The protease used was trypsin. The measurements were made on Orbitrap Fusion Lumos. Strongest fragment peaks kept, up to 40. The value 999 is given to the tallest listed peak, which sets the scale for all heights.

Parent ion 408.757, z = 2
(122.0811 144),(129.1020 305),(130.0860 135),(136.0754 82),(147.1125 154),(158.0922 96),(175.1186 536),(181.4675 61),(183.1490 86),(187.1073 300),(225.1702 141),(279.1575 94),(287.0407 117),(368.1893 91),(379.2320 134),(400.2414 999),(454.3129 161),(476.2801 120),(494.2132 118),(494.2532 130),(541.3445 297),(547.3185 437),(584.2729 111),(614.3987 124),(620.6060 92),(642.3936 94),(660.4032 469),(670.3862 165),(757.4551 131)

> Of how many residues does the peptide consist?
Residues: 7.

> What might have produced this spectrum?
  RLALSTR (99%)

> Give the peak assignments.
158.0922 [y(1)-17]; 175.1186 [y(1)]; 400.2414 [p-17^2]; 454.3129 [b(4)]; 476.2801 [y(4)]; 541.3445 [b(5)]; 547.3185 [y(5)]; 614.3987 [a(6)]; 642.3936 [b(6)]; 660.4032 [y(6)]

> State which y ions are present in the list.
y1, y4, y5 and y6.